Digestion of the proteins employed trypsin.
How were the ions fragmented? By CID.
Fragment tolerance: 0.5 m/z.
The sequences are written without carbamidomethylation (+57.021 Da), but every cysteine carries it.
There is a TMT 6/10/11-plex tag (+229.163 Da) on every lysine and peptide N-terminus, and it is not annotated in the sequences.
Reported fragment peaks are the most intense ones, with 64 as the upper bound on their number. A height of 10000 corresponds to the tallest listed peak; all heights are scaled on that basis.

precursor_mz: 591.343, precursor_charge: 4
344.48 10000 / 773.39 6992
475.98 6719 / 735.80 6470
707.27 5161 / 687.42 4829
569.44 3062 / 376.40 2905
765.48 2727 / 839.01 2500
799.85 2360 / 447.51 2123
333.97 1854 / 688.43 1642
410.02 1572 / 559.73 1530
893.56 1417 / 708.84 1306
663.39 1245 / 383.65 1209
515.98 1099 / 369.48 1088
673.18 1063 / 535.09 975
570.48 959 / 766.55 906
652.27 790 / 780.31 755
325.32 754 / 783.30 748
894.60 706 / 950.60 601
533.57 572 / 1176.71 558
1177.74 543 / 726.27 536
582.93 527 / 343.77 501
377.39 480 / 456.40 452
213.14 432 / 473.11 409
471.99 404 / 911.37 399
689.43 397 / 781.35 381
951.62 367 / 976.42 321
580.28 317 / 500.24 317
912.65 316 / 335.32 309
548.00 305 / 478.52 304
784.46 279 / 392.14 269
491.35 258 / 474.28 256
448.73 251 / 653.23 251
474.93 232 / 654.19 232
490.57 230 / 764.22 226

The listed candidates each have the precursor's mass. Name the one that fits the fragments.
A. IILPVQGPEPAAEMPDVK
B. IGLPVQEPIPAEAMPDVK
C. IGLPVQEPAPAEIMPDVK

Result: A, IILPVQGPEPAAEMPDVK. Per candidate, the matched b and y ions number 15 for A, 6 for B and 5 for C.

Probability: 99%
Identified fragments:
344.48 y4^2
773.39 b13^2
475.98 b7^2
735.80 y12^2
707.27 y11^2
687.42 y4
569.44 b3
376.40 y1
765.48 b5
799.85 y13^2
447.51 b6^2
333.97 b4^2
688.43 y4 13C
410.02 y5^2
893.56 b6
708.84 b12^2
673.18 b11^2
570.48 b3 13C
766.55 b5 13C
894.60 b6 13C
950.60 b7
1176.71 b9
377.39 y1 13C
456.40 b2
951.62 b7 13C